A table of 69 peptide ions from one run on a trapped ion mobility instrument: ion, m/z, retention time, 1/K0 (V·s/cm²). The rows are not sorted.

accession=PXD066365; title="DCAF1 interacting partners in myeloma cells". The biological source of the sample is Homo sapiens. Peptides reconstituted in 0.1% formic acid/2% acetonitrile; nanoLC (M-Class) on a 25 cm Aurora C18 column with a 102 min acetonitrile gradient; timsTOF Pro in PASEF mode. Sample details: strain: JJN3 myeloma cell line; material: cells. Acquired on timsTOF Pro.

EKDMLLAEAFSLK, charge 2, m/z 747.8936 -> 1/K0 1.009, RT 91.9 min
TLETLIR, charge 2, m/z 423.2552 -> 1/K0 0.782, RT 57.5 min
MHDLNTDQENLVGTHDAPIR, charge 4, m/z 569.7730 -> 1/K0 0.846, RT 59.2 min
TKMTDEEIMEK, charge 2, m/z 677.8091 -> 1/K0 0.947, RT 40.5 min
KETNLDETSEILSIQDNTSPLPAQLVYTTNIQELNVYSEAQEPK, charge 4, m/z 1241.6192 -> 1/K0 1.072, RT 108.5 min
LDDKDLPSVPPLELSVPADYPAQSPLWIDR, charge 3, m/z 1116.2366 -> 1/K0 1.082, RT 108.8 min
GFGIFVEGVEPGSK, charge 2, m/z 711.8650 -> 1/K0 0.948, RT 89.0 min
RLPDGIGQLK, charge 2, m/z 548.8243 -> 1/K0 0.863, RT 52.0 min
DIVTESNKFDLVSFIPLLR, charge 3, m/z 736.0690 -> 1/K0 1.007, RT 113.0 min
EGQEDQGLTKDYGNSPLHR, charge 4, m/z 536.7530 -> 1/K0 0.819, RT 48.4 min
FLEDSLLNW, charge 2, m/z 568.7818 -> 1/K0 0.853, RT 61.5 min
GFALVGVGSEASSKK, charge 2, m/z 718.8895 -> 1/K0 1.056, RT 55.4 min
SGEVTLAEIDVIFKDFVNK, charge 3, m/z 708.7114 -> 1/K0 0.934, RT 112.4 min
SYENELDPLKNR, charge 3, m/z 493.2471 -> 1/K0 0.787, RT 58.6 min
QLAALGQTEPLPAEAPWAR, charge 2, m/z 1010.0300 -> 1/K0 1.145, RT 93.1 min
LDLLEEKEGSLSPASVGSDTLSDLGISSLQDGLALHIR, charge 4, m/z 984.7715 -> 1/K0 1.079, RT 109.2 min
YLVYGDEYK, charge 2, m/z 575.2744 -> 1/K0 0.898, RT 57.4 min
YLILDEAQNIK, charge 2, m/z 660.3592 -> 1/K0 0.974, RT 81.6 min
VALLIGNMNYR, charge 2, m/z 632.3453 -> 1/K0 0.940, RT 82.0 min
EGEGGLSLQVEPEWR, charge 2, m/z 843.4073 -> 1/K0 1.022, RT 86.9 min
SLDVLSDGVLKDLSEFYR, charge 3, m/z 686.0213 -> 1/K0 0.854, RT 110.0 min
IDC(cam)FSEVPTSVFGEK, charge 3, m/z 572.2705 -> 1/K0 0.795, RT 97.2 min
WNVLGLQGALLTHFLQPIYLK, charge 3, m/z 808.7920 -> 1/K0 0.964, RT 115.8 min
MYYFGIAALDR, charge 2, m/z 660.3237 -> 1/K0 0.946, RT 95.3 min
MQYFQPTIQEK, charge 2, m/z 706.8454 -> 1/K0 0.971, RT 65.1 min
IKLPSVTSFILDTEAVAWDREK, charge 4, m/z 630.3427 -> 1/K0 0.885, RT 107.5 min
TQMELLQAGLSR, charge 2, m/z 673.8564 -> 1/K0 0.937, RT 75.1 min
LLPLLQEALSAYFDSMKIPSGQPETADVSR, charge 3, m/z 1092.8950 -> 1/K0 1.115, RT 118.6 min
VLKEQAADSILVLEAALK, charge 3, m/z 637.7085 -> 1/K0 0.924, RT 98.8 min
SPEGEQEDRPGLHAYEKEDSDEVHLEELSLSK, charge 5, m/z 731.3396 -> 1/K0 0.938, RT 71.5 min
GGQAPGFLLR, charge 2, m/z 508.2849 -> 1/K0 0.836, RT 63.7 min
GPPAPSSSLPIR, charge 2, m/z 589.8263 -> 1/K0 0.885, RT 55.8 min
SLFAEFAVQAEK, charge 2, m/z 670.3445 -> 1/K0 0.928, RT 89.5 min
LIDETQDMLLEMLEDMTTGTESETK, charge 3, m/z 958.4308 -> 1/K0 1.006, RT 118.7 min
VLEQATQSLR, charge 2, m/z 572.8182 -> 1/K0 0.873, RT 47.6 min
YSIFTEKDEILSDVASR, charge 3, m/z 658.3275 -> 1/K0 0.861, RT 91.1 min
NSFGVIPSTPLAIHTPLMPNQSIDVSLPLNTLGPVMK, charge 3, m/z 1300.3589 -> 1/K0 1.171, RT 112.1 min
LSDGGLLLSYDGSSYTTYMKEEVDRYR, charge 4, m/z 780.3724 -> 1/K0 0.970, RT 97.7 min
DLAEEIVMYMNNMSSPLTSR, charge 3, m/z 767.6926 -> 1/K0 0.913, RT 117.4 min
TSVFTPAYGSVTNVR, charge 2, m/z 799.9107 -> 1/K0 1.038, RT 73.4 min
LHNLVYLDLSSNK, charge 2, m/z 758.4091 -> 1/K0 1.000, RT 71.8 min
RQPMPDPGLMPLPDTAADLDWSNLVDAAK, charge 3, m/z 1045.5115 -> 1/K0 1.045, RT 108.3 min
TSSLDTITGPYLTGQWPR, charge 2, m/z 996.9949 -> 1/K0 1.160, RT 97.1 min
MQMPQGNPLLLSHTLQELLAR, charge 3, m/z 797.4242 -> 1/K0 0.961, RT 109.5 min
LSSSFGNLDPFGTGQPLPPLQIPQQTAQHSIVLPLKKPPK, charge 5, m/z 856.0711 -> 1/K0 1.080, RT 101.3 min
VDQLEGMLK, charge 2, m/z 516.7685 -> 1/K0 0.836, RT 63.7 min
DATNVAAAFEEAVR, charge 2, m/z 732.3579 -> 1/K0 0.966, RT 93.2 min
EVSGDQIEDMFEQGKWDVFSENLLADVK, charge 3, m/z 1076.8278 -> 1/K0 1.073, RT 112.8 min
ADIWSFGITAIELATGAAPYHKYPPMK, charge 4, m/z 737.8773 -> 1/K0 0.989, RT 113.1 min
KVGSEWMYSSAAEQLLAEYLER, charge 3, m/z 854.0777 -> 1/K0 0.942, RT 109.9 min
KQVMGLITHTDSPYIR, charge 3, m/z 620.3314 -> 1/K0 0.866, RT 62.0 min
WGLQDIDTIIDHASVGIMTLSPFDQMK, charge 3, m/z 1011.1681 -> 1/K0 1.087, RT 118.8 min
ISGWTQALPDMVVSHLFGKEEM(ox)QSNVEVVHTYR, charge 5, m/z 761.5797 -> 1/K0 0.966, RT 102.0 min
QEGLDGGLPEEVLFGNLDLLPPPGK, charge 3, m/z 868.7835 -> 1/K0 1.066, RT 113.6 min
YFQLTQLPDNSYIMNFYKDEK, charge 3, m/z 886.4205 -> 1/K0 1.081, RT 103.0 min
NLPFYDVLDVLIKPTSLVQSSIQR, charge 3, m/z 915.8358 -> 1/K0 1.017, RT 116.1 min
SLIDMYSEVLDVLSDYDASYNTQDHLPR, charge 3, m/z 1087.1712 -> 1/K0 1.204, RT 118.8 min
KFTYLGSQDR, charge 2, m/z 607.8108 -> 1/K0 0.901, RT 40.1 min
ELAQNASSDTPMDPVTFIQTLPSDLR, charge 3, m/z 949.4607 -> 1/K0 1.008, RT 111.0 min
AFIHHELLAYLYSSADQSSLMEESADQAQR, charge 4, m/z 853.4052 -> 1/K0 1.056, RT 97.9 min
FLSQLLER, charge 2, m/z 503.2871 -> 1/K0 0.839, RT 75.9 min
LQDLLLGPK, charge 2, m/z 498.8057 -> 1/K0 0.813, RT 70.2 min
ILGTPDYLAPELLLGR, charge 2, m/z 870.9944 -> 1/K0 1.099, RT 107.3 min
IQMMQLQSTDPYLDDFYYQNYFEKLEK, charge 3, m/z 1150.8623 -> 1/K0 1.141, RT 108.0 min
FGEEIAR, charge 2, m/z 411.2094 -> 1/K0 0.754, RT 41.6 min
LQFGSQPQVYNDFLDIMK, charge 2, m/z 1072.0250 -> 1/K0 1.208, RT 107.8 min
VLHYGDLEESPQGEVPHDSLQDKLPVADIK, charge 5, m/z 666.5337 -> 1/K0 0.925, RT 83.9 min
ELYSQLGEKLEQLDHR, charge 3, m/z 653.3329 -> 1/K0 0.896, RT 83.0 min
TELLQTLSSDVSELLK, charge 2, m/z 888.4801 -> 1/K0 1.166, RT 114.1 min